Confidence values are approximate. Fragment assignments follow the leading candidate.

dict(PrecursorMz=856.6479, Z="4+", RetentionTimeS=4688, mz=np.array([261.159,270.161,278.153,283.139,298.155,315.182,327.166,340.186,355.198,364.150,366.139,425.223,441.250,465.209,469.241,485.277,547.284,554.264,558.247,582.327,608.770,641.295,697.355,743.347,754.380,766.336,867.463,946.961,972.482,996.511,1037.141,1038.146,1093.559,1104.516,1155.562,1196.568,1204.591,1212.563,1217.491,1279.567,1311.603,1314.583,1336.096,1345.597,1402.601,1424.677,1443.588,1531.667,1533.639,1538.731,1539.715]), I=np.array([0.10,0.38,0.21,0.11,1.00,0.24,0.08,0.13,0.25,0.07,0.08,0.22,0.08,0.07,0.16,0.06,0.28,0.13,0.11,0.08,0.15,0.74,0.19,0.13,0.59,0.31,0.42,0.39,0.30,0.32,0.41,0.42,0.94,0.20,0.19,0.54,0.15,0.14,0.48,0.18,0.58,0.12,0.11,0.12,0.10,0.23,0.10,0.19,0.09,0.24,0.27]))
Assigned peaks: y2 +MK (278.153) | y3 +F (425.223) | y4 +E (554.264) | y5 +S (641.295) | y6 +I (754.380) | y7 +L (867.463) | y8 +E (996.511) | y9 +P (1093.559) | y9^2 (547.284) | y10 +C (1196.568) | y11 +D (1311.603) | y12 +L (1424.677) | y13 +N (1538.731) | y16^2 +PEK (946.961) | y18^2 +WE (1104.516) | y26^3 (1037.141) | b2 +WK (315.182) | b9^2 (558.247) | b10^2 +T (608.770) | b11 +W (1402.601) | b12 +E (1531.667) | b12^2 (766.336) | b18^3 (743.347) | y22-H2O^2 (1336.096) | b2-NH3 (298.155) | PEL internal (340.186) | PEK internal (355.198) | FSE internal (364.150) | PEKN internal (469.241) | PEKNL internal (582.327) | PEKNLD internal (697.355)
First choice: WKGFSEEHNTWEPEKNLDCPELISEFMK
Probability correct: 99%
Mods: none | Calculated mass: 3422.5588 Da | Bond coverage: 17 of 27 | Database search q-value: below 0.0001 | Precursor neutral mass: 3422.562 Da

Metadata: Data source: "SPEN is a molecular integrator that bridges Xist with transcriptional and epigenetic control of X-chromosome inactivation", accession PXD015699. Species sampled: Mus musculus. Enzymatic digestion was performed using trypsin. MS2 spectra: HCD, acquired on Q Exactive HF-X.